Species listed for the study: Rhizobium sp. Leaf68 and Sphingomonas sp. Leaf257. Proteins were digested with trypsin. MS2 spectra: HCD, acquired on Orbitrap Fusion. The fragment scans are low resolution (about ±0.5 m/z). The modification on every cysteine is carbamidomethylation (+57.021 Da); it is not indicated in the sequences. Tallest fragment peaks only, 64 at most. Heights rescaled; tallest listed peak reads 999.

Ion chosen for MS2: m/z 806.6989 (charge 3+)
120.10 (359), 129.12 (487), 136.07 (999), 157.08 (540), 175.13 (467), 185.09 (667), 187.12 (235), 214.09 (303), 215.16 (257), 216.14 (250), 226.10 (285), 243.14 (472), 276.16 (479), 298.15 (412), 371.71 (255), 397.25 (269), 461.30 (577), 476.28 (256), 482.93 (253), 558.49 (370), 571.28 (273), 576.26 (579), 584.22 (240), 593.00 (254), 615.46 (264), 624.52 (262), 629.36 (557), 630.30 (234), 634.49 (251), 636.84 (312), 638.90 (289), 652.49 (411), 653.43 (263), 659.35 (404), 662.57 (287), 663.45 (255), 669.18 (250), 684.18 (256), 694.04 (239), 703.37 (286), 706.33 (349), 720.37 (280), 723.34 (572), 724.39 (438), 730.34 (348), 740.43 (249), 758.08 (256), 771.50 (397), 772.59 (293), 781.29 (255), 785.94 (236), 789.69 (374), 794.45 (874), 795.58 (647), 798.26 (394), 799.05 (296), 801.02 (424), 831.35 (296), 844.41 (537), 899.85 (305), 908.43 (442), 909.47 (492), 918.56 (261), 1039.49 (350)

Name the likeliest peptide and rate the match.
ALLENQAGFYGSQMNAM(+15.99)DNATR, probability 0.99

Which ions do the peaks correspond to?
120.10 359 imm F
129.12 487 unassigned
136.07 999 imm Y
157.08 540 y1-H2O or a2
175.13 467 y1
185.09 667 b2
187.12 235 unassigned
214.09 303 unassigned
215.16 257 unassigned
216.14 250 unassigned
226.10 285 unassigned
243.14 472 unassigned
276.16 479 y2
298.15 412 b3
371.71 255 unassigned
397.25 269 unassigned
461.30 577 y4
476.28 256 unassigned
482.93 253 unassigned
558.49 370 unassigned
571.28 273 unassigned
576.26 579 y5
584.22 240 y10(2+)
593.00 254 unassigned
615.46 264 unassigned
624.52 262 unassigned
629.36 557 unassigned
630.30 234 unassigned
634.49 251 unassigned
636.84 312 unassigned
638.90 289 unassigned
652.49 411 unassigned
653.43 263 unassigned
659.35 404 unassigned
662.57 287 unassigned
663.45 255 unassigned
669.18 250 unassigned
684.18 256 unassigned
694.04 239 unassigned
703.37 286 unassigned
706.33 349 unassigned
720.37 280 unassigned
723.34 572 y6
724.39 438 unassigned
730.34 348 unassigned
740.43 249 b7
758.08 256 unassigned
771.50 397 unassigned
772.59 293 unassigned
781.29 255 unassigned
785.94 236 unassigned
789.69 374 unassigned
794.45 874 y7
795.58 647 unassigned
798.26 394 unassigned
799.05 296 unassigned
801.02 424 parent-H2O(3+)
831.35 296 unassigned
844.41 537 unassigned
899.85 305 unassigned
908.43 442 y8
909.47 492 unassigned
918.56 261 unassigned
1039.49 350 y9